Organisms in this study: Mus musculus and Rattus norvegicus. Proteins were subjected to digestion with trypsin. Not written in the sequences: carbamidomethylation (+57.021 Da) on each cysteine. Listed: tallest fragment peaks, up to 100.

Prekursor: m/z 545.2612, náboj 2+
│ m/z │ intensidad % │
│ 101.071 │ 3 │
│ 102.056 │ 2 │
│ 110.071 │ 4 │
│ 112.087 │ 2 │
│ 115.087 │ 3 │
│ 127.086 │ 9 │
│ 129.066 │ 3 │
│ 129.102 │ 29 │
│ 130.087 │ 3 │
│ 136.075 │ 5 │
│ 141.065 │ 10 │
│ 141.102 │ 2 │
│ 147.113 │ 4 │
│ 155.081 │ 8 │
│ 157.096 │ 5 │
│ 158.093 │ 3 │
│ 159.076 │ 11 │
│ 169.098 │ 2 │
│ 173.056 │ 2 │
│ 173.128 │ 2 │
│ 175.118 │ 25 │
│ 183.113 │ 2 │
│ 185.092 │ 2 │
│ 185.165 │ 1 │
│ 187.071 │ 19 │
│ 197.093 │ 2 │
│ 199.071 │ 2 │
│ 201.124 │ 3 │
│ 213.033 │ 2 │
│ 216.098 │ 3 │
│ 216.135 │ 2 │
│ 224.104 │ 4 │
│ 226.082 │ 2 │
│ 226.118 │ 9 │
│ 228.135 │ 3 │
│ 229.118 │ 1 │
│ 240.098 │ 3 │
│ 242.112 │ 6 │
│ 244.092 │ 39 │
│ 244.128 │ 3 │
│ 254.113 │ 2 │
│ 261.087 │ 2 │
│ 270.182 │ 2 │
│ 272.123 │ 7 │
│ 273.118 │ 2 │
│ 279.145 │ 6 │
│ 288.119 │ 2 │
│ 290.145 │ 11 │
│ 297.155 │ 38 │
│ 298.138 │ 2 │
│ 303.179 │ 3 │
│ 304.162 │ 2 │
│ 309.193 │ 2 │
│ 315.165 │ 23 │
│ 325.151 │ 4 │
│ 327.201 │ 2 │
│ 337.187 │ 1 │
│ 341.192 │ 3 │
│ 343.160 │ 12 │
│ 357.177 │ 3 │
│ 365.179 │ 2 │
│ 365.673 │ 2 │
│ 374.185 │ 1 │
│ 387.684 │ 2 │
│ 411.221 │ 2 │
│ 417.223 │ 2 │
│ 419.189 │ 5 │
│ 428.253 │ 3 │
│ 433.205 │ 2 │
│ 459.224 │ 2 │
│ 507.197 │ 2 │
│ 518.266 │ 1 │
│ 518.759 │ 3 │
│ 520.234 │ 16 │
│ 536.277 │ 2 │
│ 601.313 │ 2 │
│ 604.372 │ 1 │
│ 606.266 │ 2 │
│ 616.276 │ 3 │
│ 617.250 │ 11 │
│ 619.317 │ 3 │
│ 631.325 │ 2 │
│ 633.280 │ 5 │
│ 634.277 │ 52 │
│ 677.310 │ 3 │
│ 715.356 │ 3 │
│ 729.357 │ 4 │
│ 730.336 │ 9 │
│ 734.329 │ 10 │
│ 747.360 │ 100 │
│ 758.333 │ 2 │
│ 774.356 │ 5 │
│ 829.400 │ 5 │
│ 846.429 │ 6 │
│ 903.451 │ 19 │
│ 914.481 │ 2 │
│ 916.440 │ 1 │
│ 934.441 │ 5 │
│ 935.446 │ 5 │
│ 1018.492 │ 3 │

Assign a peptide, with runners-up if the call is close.
AN[Deamidated]GVLNTEDR, 99%

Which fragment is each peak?
mz,ion
102.056,imm E
112.087,imm R-NH3
129.102,int(GV-CO)
157.096,int(GV)
158.093,y1-NH3
159.076,a2
173.056,int(N[Deamidated]G)
175.118,y1
187.071,b2
216.098,a3
226.082,b3-H2O
228.135,int(LN)
244.092,b3
270.182,int(GVL)
272.123,int(N[Deamidated]GV)
273.118,y2-NH3
290.145,y2
315.165,a4
325.151,b4-H2O
327.201,int(VLN)
343.160,b4
365.179,y6-H2O++
365.673,y6-NH3++
374.185,y6++
419.189,y3
428.253,int(VLNT)
520.234,y4
617.250,y5-NH3
634.277,y5
729.357,y6-H2O
730.336,y6-NH3
747.360,y6
829.400,y7-NH3
846.429,y7
903.451,y8

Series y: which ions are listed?
y1, y2, y3, y4, y5, y6, y7 and y8.

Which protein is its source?
ERC protein 2 (Erc2, Q6PH08, Mus musculus), residues 406 to 415; it is shared, with other genes numbering 2.

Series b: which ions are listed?
b2, b3 and b4.